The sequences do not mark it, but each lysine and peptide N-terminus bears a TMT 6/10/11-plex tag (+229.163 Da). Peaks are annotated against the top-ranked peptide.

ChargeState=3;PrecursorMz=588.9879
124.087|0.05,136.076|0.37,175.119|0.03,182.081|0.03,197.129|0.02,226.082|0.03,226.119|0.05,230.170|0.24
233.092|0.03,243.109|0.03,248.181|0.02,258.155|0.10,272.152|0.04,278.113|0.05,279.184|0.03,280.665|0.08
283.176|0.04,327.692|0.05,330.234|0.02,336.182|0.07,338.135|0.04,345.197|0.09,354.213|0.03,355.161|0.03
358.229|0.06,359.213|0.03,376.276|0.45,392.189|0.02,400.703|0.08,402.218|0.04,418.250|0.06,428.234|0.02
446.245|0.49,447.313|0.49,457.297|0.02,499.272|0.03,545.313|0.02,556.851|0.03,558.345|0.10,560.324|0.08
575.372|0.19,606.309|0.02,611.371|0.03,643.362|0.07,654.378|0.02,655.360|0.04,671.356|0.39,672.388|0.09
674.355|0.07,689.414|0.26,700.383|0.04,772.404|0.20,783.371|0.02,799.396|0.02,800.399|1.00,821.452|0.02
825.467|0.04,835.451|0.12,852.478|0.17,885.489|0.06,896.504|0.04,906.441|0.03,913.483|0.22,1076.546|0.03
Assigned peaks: 376.276 y1 +K; 447.313 y2 +A; 575.372 y3 +Q; 689.414 y4 +N; 852.478 y5 +Y; 345.197 b1 +D; 446.245 b2 +T; 671.356 b4 +PQ; 800.399 b5 +E; 913.483 b6 +I; 1076.546 b7 +Y; 558.345 y3-NH3; 672.388 y4-NH3; 835.451 y5-NH3; 428.234 b2-H2O; 783.371 b5-NH3; 418.250 a2; 643.362 a4; 772.404 a5; 885.489 a6; 226.119 int. PQ; 243.109 int. NQ; 278.113 int. YN; 355.161 int. PQE; 136.076 imm(Y); 230.170 intact tag
Proposed peptides: {"DTPQEIYNQAK": "secure, 99%"}
Mass error: -2.3 ppm
Matched intensity: 78%
Bond coverage: 9 of 10

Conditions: This sample is of Drosophila melanogaster origin. Conditions of this sample: run type: fraction series; strain: w1118; material: thorax (skeletal muscle), male; mixed conditions: age 1 week and 8 weeks; fraction: 7. The protease used was trypsin. Fragment spectra were generated by HCD and measured on Orbitrap Fusion.